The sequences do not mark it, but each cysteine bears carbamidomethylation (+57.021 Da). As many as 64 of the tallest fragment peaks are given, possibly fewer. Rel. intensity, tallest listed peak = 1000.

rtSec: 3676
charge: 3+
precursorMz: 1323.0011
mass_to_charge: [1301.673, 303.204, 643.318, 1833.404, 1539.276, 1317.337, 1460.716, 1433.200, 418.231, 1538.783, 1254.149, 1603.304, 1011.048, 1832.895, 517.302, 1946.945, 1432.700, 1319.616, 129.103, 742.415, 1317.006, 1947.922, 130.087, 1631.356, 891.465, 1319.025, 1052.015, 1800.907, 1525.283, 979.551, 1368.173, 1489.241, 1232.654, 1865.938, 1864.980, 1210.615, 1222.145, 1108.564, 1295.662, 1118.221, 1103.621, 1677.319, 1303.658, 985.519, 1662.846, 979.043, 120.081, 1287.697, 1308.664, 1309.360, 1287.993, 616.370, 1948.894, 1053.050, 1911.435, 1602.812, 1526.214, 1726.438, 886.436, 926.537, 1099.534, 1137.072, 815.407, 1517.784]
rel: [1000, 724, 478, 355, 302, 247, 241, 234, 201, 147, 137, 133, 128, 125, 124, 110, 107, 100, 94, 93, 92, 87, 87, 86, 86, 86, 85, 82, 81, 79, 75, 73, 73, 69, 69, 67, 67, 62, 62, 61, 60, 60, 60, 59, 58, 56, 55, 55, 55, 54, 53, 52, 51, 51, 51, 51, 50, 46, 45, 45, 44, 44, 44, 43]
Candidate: RGTGGVDTAAVGGVFDVSNADRLGFSEVELVQM(ox)VVDGVK
Assignment confidence: 0.99
Elemental formula: C170H276N48O59S
Error: +0.5 ppm
Protein match: Creatine kinase B-type (CKB, P12277)
Protein positions: 320-358
Observed mass: 3965.981 Da
Order taken from the database: R1-D7, T8-A9, V14-D16, V17-D21, S26-V28, G37-K39
Interpreted peaks:
  303.204 y3+
  418.231 y4+
  517.302 y5+
  616.370 y6+
  891.465 y8+
  1103.621 y10+
  1232.654 y11+
  1864.980 y17+
  1011.048 y18++
  1254.149 y23++
  1662.846 y32++
  643.318 b7+
  815.407 b9+
  886.436 b10+
  985.519 b11+
  1099.534 b13+
  1460.716 b16+
  1946.945 b21+
  1052.015 b22++
  1108.564 b23++
  1137.072 b24++
  1210.615 b25++
  1368.173 b28++
  1432.700 b29++
  1489.241 b30++
  1538.783 b31++
  1602.812 b32++
  1832.895 b36++
  129.103 y1-H2O+
  130.087 y1-NH3+
  926.537 y9-CH4SO+
  979.043 y18-CH4SO++
  1222.145 y23-CH4SO++
  1603.304 y31-H2O++
  1301.673 precursor-CH4SO+++
  1317.006 precursor-H2O+++
  1317.337 precursor-NH3+++
  120.081 Imm-F
  979.551 y18-CH4SO++ iso1
  1433.200 b29++ iso1
  1539.276 b31++ iso1
  1833.404 b36++ iso1

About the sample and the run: Biological source: Homo sapiens. Digestion: trypsin. The peptide ions were fragmented by HCD.